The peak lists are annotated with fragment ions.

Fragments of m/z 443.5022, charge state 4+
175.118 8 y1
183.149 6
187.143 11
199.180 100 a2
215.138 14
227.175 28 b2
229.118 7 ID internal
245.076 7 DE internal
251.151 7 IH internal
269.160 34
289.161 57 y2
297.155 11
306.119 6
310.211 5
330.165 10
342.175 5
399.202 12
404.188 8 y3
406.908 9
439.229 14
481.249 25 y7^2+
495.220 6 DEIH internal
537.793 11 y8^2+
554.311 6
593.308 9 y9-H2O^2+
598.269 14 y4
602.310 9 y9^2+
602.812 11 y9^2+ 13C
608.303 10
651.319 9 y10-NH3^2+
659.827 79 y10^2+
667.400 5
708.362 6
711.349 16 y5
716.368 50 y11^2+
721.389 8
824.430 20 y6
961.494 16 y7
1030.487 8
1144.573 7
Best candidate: LLIIDEIHLLH[+57.0215]DNR
Confidence: very likely
Calculated mass: 1769.9788 Da | Explained intensity: 72% | Bond coverage: 12 of 13 | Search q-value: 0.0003

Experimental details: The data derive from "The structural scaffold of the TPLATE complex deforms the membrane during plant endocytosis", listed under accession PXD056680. Sample origin: Arabidopsis thaliana. The study determines the structure and flexibility of the plant TPLATE endocytic complex by integrative structural approaches including crosslinking mass spectrometry. The proteins had been digested by trypsin.